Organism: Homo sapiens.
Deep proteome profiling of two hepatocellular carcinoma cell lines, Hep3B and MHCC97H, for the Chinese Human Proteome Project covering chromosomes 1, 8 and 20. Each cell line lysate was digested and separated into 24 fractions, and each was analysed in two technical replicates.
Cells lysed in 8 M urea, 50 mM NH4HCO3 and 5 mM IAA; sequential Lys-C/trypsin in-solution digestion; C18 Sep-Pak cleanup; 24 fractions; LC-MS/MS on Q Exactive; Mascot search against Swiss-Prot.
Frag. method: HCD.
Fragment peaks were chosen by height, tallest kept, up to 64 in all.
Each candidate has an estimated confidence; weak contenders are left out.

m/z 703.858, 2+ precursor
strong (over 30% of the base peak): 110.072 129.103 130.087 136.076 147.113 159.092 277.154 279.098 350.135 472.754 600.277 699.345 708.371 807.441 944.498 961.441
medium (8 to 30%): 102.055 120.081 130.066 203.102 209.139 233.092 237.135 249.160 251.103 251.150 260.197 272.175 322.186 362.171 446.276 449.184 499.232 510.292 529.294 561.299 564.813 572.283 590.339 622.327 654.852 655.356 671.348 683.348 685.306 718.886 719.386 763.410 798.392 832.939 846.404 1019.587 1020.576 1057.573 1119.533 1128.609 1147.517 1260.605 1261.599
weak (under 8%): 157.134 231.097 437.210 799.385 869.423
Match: YDALHVFDWIK 99%
Modifications: none | Formula: C69H95N15O17 | Calculated monoisotopic mass: 1405.7030 Da | Matched intensity: 76% | Bonds covered: 10 of 10 | Source protein: Lysophosphatidylserine lipase ABHD12 (ABHD12, Q8N2K0) | Protein positions: 222-232 | Order not shown by the fragments: none
Ion assignments:
110.072	imm. H
120.081	imm. F
129.103	y1-H2O
130.087	y1-NH3
136.076	imm. Y
147.113	y1
159.092	imm. W
209.139	internal HV-CO
237.135	internal HV
251.103	a2
251.150	internal LH
260.197	y2
279.098	b2
322.186	internal ALH
350.135	b3
362.171	internal VFD
446.276	y3
449.184	internal FDW
472.754	y7++
499.232	internal HVFD
529.294	y8++
561.299	y4
564.813	y9++
572.283	a5
600.277	b5
622.327	y10++
671.348	a6
699.345	b6
708.371	y5
807.441	y6
944.498	y7
961.441	b8
1057.573	y8
1128.609	y9
1147.517	b9
1260.605	b10
1261.599	b10 M+1